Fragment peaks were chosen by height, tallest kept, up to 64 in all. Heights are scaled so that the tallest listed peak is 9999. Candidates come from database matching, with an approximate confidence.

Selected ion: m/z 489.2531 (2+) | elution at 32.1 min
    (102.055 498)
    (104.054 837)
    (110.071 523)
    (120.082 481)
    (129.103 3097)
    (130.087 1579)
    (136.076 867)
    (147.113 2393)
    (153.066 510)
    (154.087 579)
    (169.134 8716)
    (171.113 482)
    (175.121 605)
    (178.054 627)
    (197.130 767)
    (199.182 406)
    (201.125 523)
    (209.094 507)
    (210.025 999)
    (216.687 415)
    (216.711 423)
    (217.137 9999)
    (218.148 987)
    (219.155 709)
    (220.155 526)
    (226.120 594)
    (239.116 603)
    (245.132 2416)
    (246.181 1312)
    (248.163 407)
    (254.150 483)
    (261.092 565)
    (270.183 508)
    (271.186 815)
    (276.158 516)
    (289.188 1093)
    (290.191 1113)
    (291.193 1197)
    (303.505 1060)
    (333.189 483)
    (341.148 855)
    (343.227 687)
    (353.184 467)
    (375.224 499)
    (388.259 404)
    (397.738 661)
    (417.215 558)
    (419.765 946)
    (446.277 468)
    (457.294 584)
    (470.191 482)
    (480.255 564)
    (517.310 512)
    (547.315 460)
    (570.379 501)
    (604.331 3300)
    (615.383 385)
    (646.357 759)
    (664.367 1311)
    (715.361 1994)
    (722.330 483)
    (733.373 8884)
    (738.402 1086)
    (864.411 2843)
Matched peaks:
* 147.113 = y1
* 246.181 = y2
* 375.224 = y3
* 604.331 = y6
* 733.373 = y7
* 864.411 = y8
* 245.132 = b2
* 129.103 = y1-H2O
* 130.087 = y1-NH3
* 715.361 = y7-H2O
* 217.137 = a2
* 261.092 = internal-ME
* 102.055 = imm(E)
* 104.054 = imm(M)
ID: LMEGATEVK
Confidence in the match: 99%
Mods: none | Calculated monoisotopic mass: 976.4899 Da | Share of listed intensity explained: 50% | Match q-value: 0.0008

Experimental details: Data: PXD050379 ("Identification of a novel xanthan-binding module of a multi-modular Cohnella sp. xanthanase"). Species sampled: Cohnella sp. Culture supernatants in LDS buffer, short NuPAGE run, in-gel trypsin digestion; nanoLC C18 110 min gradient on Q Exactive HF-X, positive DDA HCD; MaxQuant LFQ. Experimental condition: strain: 56 VKM B-36720; genome: JAZDQE000000000; material: culture supernatant (secretome); extract: in-gel tryptic digest. Digestion of the proteins employed trypsin. Spectra were acquired by HCD fragmentation.